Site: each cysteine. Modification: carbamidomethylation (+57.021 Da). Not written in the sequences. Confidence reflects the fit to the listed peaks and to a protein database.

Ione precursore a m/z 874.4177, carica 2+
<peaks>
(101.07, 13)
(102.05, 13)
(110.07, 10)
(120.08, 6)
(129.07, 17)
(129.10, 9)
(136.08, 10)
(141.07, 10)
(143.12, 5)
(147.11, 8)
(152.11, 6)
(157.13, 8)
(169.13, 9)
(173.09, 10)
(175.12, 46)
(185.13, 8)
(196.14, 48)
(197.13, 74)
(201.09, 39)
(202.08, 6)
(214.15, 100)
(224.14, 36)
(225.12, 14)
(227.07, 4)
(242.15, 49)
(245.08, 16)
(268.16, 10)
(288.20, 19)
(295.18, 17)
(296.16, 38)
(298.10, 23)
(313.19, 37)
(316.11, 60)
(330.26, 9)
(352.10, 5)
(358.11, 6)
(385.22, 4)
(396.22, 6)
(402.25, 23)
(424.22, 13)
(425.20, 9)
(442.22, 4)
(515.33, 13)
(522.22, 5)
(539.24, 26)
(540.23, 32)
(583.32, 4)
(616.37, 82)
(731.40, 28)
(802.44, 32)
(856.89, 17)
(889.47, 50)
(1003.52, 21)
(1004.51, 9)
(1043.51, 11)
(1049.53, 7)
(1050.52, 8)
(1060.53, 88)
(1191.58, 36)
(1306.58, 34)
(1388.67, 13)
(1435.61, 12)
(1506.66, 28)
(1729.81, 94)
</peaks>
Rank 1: QLAEDMGNSADTLNIR
Confidence in the match: secure
Alternative assignments: -
Precursor mass error: +0.1 ppm
Intensity explained: 72%
Bond coverage: 14 of 15
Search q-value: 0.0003
Precursor neutral mass: 1746.821 Da
Residues whose order the peaks leave open: Q1-L2
Fragment ions: 101.07 [a1] | 102.05 [immonium E] | 157.13 [LA-28 internal] | 173.09 [AE-28 internal] | 175.12 [y1] | 185.13 [LA internal] | 201.09 [AE internal] | 202.08 [NS internal] | 214.15 [a2] | 224.14 [b2-18] | 225.12 [b2-17] | 227.07 [ED-18 internal] | 242.15 [b2] | 245.08 [ED internal] | 288.20 [y2] | 295.18 [b3-18] | 296.16 [b3-17] | 298.10 [AED-18 internal] | 313.19 [b3] | 316.11 [AED internal] | 385.22 [y3-17] | 402.25 [y3] | 424.22 [b4-18] | 425.20 [b4-17] | 442.22 [b4] | 515.33 [y4] | 539.24 [b5-18] | 540.23 [b5-17] | 616.37 [y5] | 731.40 [y6] | 802.44 [y7] | 889.47 [y8] | 1003.52 [y9] | 1043.51 [y10-17] | 1060.53 [y10] | 1191.58 [y11] | 1306.58 [y12] | 1506.66 [y14]

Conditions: The digest was prepared with trypsin. The spectra were recorded on Q Exactive. Peaks come from MaxQuant's processed lists, in which most multiply charged fragments are given as 1+.